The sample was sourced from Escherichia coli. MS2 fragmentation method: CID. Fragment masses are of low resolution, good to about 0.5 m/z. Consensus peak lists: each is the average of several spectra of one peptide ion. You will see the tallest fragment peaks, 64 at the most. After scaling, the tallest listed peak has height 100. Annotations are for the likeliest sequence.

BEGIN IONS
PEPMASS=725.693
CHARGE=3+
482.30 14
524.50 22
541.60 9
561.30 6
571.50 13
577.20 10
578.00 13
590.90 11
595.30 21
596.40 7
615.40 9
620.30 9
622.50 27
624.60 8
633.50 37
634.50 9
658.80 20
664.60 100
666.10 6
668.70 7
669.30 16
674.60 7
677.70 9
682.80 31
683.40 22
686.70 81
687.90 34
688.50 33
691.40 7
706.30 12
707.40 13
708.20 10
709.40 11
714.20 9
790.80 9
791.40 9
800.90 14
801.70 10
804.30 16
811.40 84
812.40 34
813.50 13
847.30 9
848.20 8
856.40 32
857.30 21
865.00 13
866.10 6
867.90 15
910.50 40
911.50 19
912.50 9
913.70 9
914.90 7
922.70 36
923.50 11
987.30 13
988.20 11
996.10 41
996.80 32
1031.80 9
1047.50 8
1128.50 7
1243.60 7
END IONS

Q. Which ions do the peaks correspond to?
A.
482.30 y3
524.50 y8 2+
595.30 y4
596.40 y4 isotope
622.50 y10 2+
633.50 b11 2+
664.60 y16 3+
682.80 b12 2+
686.70 y11 2+
790.80 b14 2+
800.90 y13 2+
804.30 b7
811.40 y6
812.40 y6 isotope
865.00 y14 2+
910.50 y7
911.50 y7 isotope
922.70 y15 2+
996.10 y16 2+
1031.80 y17 2+
1047.50 y8
1128.50 b10
1243.60 y10

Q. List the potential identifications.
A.
1. IAFDQNDKPVHVSELFC(+57.02)R (99%)

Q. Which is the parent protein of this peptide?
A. Probable fructoselysine utilization operon transcriptional repressor (frlR, P45544), residues 213 to 230.